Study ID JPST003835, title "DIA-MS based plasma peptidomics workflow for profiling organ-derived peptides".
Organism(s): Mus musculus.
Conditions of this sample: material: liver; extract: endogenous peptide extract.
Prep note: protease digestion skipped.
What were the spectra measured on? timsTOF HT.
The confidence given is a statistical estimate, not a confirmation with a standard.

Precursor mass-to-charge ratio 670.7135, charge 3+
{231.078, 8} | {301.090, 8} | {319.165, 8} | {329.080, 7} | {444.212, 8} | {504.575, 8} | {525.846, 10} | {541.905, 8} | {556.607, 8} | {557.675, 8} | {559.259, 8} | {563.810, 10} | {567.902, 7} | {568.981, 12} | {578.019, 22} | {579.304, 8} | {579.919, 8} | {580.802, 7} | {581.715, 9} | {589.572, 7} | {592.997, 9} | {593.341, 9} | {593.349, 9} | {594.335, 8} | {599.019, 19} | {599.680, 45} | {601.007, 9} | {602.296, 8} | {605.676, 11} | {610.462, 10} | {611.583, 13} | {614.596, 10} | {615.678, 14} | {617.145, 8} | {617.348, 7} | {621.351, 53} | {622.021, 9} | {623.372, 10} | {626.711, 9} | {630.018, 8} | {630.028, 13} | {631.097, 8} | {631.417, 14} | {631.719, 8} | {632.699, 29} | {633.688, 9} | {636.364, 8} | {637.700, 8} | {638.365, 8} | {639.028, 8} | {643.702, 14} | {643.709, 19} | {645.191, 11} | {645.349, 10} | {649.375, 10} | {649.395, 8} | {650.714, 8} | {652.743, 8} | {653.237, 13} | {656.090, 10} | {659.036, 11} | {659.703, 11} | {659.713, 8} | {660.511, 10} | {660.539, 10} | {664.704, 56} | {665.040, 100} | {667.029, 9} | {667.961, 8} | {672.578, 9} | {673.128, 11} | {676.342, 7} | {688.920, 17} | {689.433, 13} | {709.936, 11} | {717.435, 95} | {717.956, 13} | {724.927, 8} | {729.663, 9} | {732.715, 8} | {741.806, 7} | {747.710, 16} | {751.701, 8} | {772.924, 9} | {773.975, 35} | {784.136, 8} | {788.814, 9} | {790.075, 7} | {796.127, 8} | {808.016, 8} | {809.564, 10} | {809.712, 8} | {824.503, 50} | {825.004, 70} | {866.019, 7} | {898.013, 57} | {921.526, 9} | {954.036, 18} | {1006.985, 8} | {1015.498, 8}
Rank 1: NTM[+15.9949]TLGDIVYKRVSKRI, 90%
Elemental formula: C87H152N26O26S | Intensity explained: 37% | Backbone bonds with an ion: 7 of 16 | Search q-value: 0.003 | Organism: Mus musculus | Precursor neutral mass: 2009.119 Da | Residues the ladder does not order: I8-I17
What each peak is: y10^2 = 631.417, y11^2 = 688.920, y12^2 = 717.435, y13^2 = 773.975, y14^2 = 824.503, y15^2 = 898.013, y16^3 = 632.699, y15-CH4SO^2 = 866.019, b5-H2O = 559.259, parent-CH4SO^3 = 649.375, parent-H2O^3 = 664.704, parent-NH3^3 = 665.040, y14^2 isotope = 825.004